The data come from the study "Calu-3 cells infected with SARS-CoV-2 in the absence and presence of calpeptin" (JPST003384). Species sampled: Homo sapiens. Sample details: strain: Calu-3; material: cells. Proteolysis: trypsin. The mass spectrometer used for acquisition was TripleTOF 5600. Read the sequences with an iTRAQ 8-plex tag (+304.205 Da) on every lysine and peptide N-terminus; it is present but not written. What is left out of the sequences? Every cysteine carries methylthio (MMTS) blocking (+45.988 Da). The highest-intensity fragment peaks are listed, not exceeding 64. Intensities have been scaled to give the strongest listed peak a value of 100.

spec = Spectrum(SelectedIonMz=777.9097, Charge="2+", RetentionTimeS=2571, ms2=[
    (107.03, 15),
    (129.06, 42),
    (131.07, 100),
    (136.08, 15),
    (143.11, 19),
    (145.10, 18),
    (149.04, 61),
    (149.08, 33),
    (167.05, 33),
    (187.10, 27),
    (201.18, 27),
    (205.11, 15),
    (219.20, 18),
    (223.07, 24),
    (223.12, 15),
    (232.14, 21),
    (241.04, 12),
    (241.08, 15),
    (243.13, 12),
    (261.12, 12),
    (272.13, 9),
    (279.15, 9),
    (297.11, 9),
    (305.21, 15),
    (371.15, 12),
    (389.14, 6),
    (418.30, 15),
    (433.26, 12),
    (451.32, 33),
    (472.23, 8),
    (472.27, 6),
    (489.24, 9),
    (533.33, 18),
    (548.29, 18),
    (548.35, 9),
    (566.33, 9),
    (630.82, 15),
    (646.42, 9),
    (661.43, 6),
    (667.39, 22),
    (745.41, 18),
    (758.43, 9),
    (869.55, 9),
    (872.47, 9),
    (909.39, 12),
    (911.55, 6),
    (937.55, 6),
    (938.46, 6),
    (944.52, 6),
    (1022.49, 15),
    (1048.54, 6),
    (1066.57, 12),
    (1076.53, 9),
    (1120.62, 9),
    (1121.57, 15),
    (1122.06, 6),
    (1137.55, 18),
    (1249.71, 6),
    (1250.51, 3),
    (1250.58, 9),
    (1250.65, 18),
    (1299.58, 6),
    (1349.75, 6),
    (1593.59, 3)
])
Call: LDLAAYDQEGR
Confidence: 90%
Alternative assignments: none
Modified residues: only the fixed ones
Formula: C60[13C]7H107N18[15N]O23
Bond coverage: 5 of 10
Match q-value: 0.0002
Protein: Nuclear pore membrane glycoprotein 210 (NUP210, Q8TEM1)
Protein positions: 787-797
Organism: Homo sapiens
Residues whose order the peaks leave open: A4-D7, Q8-E9, G10-R11
Ions assigned:
ion	m/z
y2	232.14
y4	489.24
y8	909.39
y9	1022.49
b1	418.30
b2	533.33
b3	646.42
b7	1066.57